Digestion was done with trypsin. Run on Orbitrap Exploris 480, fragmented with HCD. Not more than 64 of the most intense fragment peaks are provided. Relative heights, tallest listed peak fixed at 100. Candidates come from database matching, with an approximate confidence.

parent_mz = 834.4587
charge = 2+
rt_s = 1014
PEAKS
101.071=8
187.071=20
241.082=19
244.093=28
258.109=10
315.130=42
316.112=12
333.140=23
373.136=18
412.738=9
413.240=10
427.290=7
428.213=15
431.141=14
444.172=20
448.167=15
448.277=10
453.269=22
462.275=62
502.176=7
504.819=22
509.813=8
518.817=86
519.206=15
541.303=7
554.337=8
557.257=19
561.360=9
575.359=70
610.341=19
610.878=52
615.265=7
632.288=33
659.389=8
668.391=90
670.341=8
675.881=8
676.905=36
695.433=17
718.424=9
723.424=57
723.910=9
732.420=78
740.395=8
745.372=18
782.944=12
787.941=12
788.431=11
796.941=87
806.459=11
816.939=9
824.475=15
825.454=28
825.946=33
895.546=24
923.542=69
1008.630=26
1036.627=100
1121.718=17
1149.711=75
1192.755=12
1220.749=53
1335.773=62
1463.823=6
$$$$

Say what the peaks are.
101.071: immonium Q, 187.071: y2-H2O, 244.093: internal-DQ, 258.109: internal-QE, 315.130: y3-H2O, 316.112: y3-NH3, 333.140: y3, 373.136: internal-DQE, 412.738: b7(2+), 413.240: internal-ILAD, 427.290: internal-ITVI, 428.213: internal-LADQ, 431.141: y4-NH3, 444.172: internal-ADQE, 448.167: y4, 453.269: b8-H2O(2+), 462.275: b8(2+), 502.176: y5-NH3, 509.813: b9-H2O(2+), 518.817: b9(2+), 519.206: y5, 575.359: b10(2+), 610.341: b5, 610.878: b11(2+), 615.265: y6-NH3, 632.288: y6, 659.389: b12-H2O(2+), 668.391: b12(2+), 695.433: a6, 723.424: b6, 723.910: b13-NH3(2+), 732.420: b13(2+), 745.372: y7, 787.941: b14-H2O(2+), 788.431: b14-NH3(2+), 796.941: b14(2+), 806.459: b7-H2O, 824.475: b7, 825.454: prec-H2O(2+), 825.946: prec-NH3(2+), 895.546: a8, 923.542: b8, 1008.630: a9, 1036.627: b9, 1121.718: a10, 1149.711: b10, 1192.755: a11, 1220.749: b11, 1335.773: b12, 1463.823: b13

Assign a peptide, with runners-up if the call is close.
1. KRTSHITVILADQEG - 99%

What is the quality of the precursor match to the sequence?
The calculated m/z equals 834.4574; accordingly, the error equals +1.6 ppm.

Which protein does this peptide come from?
Large ribosomal subunit protein uL22 (rplV, B2UMT4), residues 98 to 112.

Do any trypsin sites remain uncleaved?
Count: 2. Location: after K1 and R2.